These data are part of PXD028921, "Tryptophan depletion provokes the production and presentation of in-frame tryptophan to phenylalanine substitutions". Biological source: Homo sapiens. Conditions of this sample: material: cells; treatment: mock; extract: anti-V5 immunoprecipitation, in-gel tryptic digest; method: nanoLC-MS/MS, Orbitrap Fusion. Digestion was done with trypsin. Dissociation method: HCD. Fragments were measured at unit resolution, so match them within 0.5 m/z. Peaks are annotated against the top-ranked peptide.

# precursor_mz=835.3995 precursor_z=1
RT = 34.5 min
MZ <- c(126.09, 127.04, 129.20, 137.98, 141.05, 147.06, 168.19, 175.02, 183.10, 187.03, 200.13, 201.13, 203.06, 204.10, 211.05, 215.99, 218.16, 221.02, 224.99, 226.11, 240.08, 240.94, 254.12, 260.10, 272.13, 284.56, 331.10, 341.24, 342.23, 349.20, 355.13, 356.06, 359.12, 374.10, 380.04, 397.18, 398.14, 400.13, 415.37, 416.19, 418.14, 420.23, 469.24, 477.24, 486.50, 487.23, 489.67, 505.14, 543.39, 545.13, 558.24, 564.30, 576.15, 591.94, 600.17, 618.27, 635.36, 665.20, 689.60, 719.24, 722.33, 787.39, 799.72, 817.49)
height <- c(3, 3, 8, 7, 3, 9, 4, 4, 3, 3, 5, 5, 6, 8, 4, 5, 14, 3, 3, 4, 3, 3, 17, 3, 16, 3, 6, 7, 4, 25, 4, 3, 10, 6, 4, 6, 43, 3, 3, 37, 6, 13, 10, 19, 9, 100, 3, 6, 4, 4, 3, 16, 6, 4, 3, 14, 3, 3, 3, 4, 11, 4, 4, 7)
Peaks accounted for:
m/z 147.06: y(1) +K
m/z 218.16: y(2) +A
m/z 349.20: y(3) +M
m/z 420.23: y(4) +A
m/z 477.24: y(5) +G
m/z 564.30: y(6) +S
m/z 722.33: y(8) +SA
m/z 272.13: b(3) +[Acetyl]-ASA
m/z 359.12: b(4) +S
m/z 416.19: b(5) +G
m/z 487.23: b(6) +A
m/z 618.27: b(7) +M
m/z 398.14: b(5)-H2O
m/z 469.24: b(6)-H2O
Leading candidate: [Acetyl]-ASASGAMAK
Reliability: near certain
Chemical formula: C33H58N10O13S; Error: +2.0 ppm; Intensity explained: 59%; Backbone bonds with an ion: 7 of 8; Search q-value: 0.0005; Organism: Homo sapiens; Measured neutral mass: 834.392 Da; Residues the ladder does not order: S2-A3